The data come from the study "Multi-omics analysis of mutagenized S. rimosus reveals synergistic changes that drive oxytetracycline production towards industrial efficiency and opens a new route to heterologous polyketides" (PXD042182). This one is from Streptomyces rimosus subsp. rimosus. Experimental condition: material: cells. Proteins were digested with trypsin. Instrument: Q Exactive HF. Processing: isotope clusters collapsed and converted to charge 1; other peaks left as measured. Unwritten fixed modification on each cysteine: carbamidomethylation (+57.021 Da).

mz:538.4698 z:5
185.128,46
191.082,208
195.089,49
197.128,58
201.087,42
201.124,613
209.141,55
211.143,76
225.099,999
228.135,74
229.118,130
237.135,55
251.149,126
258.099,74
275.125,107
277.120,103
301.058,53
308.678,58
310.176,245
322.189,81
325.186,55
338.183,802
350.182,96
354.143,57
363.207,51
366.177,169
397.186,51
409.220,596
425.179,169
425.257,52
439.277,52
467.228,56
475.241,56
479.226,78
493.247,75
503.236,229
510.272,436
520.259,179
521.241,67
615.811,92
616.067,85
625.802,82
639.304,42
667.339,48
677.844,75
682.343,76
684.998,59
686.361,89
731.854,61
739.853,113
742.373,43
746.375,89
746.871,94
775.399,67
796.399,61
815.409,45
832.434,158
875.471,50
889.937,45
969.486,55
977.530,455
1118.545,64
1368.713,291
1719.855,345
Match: DIHHVSEFDRLEIQHFFEVYK
Certainty: high
PTMs: none
Molecular formula: C125H178N32O35
Monoisotopic mass: 2687.3132 Da
Precursor error: -0.2 ppm
Bond coverage: 9 of 20
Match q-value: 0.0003
Protein match: Inorganic pyrophosphatase (ppa, A0ABY3Z654)
Observed mass: 2687.313 Da
Marked peaks:
- a2, 201.124
- b2, 229.118
- y2, 310.176
- a3, 338.183
- b3, 366.177
- a4, 475.241
- b4, 503.236
- y15^3, 667.339
- b12^2, 739.853
- b13^2, 796.399
- y6-17, 815.409
- y6, 832.434
- y7, 969.486
- b14, 1719.855